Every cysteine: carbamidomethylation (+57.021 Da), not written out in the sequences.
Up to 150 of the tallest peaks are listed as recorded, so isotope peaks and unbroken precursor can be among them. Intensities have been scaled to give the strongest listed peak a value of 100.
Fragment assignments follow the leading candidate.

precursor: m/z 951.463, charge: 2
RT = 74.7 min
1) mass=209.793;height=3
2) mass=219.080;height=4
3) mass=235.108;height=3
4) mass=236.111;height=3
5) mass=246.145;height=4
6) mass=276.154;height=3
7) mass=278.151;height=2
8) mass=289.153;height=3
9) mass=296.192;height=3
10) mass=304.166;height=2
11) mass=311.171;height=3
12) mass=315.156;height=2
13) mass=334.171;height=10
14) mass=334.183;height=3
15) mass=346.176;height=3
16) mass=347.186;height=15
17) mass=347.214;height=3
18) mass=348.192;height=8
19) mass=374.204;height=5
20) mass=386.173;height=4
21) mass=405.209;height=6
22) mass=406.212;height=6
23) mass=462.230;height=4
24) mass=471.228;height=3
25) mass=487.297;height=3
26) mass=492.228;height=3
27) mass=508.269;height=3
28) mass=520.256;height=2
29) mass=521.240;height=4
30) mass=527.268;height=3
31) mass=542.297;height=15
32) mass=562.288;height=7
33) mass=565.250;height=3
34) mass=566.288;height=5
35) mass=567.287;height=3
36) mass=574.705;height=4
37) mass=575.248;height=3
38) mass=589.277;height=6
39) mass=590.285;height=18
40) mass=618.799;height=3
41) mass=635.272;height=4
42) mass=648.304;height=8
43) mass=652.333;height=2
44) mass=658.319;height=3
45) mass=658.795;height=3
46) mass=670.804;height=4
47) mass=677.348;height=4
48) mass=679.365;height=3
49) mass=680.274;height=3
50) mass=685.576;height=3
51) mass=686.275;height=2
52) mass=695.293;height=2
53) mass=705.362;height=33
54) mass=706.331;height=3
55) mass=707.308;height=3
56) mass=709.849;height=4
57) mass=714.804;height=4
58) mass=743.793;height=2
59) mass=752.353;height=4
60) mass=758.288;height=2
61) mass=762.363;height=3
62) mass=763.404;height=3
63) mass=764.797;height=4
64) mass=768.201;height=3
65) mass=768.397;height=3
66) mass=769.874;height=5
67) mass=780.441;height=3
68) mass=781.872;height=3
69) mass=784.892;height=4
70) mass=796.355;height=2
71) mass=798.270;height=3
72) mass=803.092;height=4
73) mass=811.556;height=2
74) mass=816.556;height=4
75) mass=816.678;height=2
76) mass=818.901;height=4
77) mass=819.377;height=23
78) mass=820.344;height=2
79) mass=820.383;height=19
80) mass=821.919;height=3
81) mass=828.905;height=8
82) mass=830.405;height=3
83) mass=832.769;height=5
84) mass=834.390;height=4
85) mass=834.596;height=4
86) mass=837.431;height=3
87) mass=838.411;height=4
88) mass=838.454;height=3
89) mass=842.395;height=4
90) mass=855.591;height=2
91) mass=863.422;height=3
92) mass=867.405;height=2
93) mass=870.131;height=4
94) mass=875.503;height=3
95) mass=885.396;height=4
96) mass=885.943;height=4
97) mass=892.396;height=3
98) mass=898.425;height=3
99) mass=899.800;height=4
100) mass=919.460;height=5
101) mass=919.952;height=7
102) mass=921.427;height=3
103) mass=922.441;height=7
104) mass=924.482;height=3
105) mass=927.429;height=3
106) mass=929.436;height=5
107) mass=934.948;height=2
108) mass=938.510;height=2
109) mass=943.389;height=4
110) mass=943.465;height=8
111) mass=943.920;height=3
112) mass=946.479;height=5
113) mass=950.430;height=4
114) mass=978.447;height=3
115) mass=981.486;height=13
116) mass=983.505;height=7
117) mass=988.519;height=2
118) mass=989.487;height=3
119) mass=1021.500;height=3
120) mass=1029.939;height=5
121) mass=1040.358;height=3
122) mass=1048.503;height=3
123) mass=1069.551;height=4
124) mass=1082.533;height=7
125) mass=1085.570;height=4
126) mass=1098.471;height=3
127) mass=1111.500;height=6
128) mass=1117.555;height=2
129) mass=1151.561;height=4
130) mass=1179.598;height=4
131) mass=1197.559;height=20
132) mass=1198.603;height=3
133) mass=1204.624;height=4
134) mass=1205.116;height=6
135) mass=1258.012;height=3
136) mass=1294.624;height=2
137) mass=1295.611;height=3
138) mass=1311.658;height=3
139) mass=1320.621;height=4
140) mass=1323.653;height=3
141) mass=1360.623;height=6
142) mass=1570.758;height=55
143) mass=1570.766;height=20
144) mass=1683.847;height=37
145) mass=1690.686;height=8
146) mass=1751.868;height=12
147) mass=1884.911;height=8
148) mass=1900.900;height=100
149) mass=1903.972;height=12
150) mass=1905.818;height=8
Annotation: 219.080 b2, 304.166 a3, 374.204 PLY internal, 542.297 b5, 566.288 y4, 567.287 y4 13C, 590.285 y11-H2O²⁺, 679.365 y5, 705.362 b6, 763.404 y6-NH3, 837.431 y7, 919.460 parent-CH4SO²⁺, 921.427 b8, 924.482 y8, 978.447 b9, 981.486 y9, 1082.533 y10, 1197.559 y11, 1360.623 y12, 1570.766 y14, 1683.847 y15
Best match: AM(ox)LPLYDTGSGTIYDLR
Assignment confidence: 99%
Molecular formula: C84H132N20O28S; Monoisotopic mass: 1900.9241 Da; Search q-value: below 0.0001; Species: Bos taurus; Neutral mass: 1900.911 Da; Order taken from the database: A1-M2, P4-L5, G11-T12, Y14-R17

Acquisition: Organism(s): Bos taurus. Protease used: trypsin. The mass spectrometer was timsTOF.